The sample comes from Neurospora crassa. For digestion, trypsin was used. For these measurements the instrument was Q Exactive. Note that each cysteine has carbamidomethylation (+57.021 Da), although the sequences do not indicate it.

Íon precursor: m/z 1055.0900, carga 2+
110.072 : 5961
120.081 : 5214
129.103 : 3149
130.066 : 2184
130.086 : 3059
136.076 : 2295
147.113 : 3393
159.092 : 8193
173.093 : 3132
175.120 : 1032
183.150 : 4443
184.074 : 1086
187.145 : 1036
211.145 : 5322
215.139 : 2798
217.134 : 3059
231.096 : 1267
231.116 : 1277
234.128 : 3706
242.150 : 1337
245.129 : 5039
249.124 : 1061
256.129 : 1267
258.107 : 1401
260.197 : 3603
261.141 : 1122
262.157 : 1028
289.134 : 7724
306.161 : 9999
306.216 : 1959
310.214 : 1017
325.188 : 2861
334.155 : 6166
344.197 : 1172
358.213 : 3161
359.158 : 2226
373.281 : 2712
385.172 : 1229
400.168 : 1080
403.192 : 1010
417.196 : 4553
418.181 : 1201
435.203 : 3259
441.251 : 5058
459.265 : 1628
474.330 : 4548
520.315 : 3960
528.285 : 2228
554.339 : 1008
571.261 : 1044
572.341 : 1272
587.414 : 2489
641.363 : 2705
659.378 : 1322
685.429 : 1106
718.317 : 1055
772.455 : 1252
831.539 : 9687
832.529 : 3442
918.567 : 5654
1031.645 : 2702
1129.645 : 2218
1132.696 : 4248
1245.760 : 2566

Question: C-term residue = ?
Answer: Lysine (K).

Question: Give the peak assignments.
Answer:
  120.081 Imm-F
  129.103 y1-H2O
  130.086 y1-NH3
  147.113 y1
  159.092 Imm-W
  173.093 int(TA)
  187.145 int(LT-CO)
  215.139 int(LT)
  217.134 int(PF-CO)
  231.096 int(TE)
  242.150 int(QL)
  245.129 int(PF)
  249.124 int(FT)
  258.107 int(EQ)
  260.197 y2
  306.161 a2
  334.155 b2
  358.213 int(PFL)
  359.158 int(TEQ)
  373.281 y3
  417.196 b3-H2O
  435.203 b3
  474.330 y4
  572.341 int(PFLTL)
  587.414 y5
  685.429 int(PFLTLL)
  718.317 b6-H2O
  831.539 y7
  918.567 y8
  1031.645 y9
  1132.696 y10

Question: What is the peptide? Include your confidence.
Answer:
1. WFTATEQLTLSPFLTLLK [99%]

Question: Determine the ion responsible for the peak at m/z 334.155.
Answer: The peak at m/z 334.155 is b2: the first 2 residues (WF), charge 1+.

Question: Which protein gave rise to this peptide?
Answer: Ribosome biogenesis protein Urb1 (NCU16779, V5IMD8), residues 659 to 676.